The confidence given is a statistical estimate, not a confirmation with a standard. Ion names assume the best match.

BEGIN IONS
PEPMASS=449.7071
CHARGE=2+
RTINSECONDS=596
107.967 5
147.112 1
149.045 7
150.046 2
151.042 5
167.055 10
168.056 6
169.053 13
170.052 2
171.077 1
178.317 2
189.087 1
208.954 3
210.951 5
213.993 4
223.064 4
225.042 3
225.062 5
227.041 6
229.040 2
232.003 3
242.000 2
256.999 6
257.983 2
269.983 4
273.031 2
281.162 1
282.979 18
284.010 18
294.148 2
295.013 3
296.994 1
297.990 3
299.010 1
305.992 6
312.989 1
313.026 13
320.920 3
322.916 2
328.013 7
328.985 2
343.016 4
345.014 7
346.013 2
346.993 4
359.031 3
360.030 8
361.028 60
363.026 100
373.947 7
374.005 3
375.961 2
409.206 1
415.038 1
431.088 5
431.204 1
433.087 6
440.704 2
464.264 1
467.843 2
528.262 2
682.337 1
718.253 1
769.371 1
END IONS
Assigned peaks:
y_4	528.262
parent-H2O(2+)	440.704
y_2	294.148
y_6	682.337
y_3	431.204
y_4-CH4SO	464.264
a_2	189.087
y_1	147.112
y_7	769.371
Proposed sequence: ESGPPHM(ox)K, probability 0.90
PTMs: oxidation on M7; Molecular formula: C37H59N11O13S; Calculated mass: 897.4015 Da; Error: -2.0 ppm; Matched intensity: 3%; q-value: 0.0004; Observed mass: 897.400 Da

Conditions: The biological source of the sample is Homo sapiens. Experimental condition: strain: HepG2; material: cell lysate; extract: biotinylated RNA probe streptavidin pull-down; fraction: gel band 05. The sample was digested using trypsin. Source instrument: Orbitrap Fusion Lumos.